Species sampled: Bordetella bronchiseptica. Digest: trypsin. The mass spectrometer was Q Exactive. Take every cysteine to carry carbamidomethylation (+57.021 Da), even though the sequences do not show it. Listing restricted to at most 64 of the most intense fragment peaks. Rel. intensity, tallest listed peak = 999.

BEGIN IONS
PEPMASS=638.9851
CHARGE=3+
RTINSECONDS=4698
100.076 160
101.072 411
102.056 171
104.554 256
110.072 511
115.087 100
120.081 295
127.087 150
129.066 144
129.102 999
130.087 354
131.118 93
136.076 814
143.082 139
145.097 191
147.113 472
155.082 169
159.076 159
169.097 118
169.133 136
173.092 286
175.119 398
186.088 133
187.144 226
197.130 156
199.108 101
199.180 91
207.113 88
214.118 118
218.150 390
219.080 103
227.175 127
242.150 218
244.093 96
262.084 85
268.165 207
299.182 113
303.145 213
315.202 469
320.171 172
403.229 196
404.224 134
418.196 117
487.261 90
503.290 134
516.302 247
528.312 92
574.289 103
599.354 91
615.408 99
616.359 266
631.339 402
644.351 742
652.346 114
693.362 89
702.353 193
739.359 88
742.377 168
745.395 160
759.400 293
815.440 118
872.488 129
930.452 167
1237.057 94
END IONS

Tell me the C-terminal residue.
Residue: lysine (K).

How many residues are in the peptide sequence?
Length: 18 residues.

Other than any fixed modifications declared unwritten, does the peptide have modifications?
Yes. Modification(s): oxidation on M8.

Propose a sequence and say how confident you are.
YRPVQPPM[+15.9949]SDEAAAAPAK (0.99)

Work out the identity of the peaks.
101.072  immonium Q
102.056  immonium E
129.102  y1-H2O
130.087  y1-NH3
136.076  immonium Y
147.113  y1
214.118  int AAA
218.150  y2
303.145  b2-NH3
315.202  y3
320.171  b2
528.312  y6
599.354  y7
616.359  a5
644.351  b5
930.452  y10

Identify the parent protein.
ATP-dependent helicase HrpA (hrpA, A0ABR4RHG0), residues 221 to 238.

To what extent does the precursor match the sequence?
We calculate m/z 638.9841, so the error is +1.5 ppm.